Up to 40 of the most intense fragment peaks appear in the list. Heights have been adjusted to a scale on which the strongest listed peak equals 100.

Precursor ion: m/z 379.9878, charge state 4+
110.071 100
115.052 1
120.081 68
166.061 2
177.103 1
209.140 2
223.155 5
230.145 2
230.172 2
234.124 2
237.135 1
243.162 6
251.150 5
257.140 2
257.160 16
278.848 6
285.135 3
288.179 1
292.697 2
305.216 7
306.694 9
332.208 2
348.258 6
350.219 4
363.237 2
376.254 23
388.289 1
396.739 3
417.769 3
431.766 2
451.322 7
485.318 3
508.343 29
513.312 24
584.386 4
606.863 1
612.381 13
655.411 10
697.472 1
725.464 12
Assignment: [+304.2071]-AHVLHFGK[+304.2071]
Certainty: 99%
Modified residues: a TMTpro tag on the N-terminus and a TMTpro tag on K8; Elemental formula: C59[13C]14H115N15[15N]4O15; Monoisotopic mass: 1515.9171 Da; Precursor mass error: +3.3 ppm; Intensity explained: 92%; Backbone bonds with an ion: 7 of 7; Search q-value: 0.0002; Protein: Mini-chromosome maintenance complex-binding protein (MCMBP, Q9BTE3); Observed mass: 1515.922 Da
Peaks accounted for:
110.071,Imm-H
120.081,Imm-F
508.343,y(2)
513.312,b(2)
376.254,b(1)
257.160,b(2)++
612.381,b(3)
725.464,b(4)
655.411,y(3)
306.694,b(3)++
451.322,y(1)
305.216,whole tag
348.258,a(1)
223.155,internal LH-CO
251.150,internal LH
350.219,internal HVL
584.386,a(3)
396.739,y(4)++
485.318,a(2)
285.135,internal HF
257.140,internal HF-CO
431.766,b(5)++
363.237,b(4)++
209.140,internal HV-CO
237.135,internal HV
288.179,b(5)+++
697.472,a(4)

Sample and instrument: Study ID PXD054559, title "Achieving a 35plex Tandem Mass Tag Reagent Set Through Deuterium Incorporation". This one is from Homo sapiens. Recorded for this sample: material: cells. Protease for the digest: trypsin. Ions fragmented via HCD.